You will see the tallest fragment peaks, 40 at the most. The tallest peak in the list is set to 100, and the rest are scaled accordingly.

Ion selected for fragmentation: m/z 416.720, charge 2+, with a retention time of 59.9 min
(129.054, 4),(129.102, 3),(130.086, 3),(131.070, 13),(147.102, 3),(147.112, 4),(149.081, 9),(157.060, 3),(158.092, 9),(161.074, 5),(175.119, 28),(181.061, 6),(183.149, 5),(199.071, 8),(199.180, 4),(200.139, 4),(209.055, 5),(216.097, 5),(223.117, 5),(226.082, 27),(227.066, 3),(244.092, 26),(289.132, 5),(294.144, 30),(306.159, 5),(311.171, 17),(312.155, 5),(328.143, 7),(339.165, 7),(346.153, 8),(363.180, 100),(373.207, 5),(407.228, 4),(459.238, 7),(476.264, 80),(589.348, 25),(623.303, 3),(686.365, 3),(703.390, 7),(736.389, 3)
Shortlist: {"ENILGMR": "secure, 99%"}
Modified residues: none
Chemical formula: C34H61N11O11S
Theoretical neutral mass: 831.4273 Da
Matched intensity: 69%
Cleavages seen: 6 of 6
Assigned peaks: 158.092: y1-17 | 175.119: y1 | 216.097: a2 | 226.082: b2-18 | 227.066: b2-17 | 244.092: b2 | 289.132: y2-17 | 306.159: y2 | 339.165: b3-18 | 346.153: y3-17 | 363.180: y3 | 459.238: y4-17 | 476.264: y4 | 589.348: y5 | 686.365: y6-17 | 703.390: y6

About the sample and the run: The biological source of the sample is Marchantia polymorpha. Protein digestion was performed with trypsin. Instrument: Orbitrap Exploris 480 (fragmentation by HCD).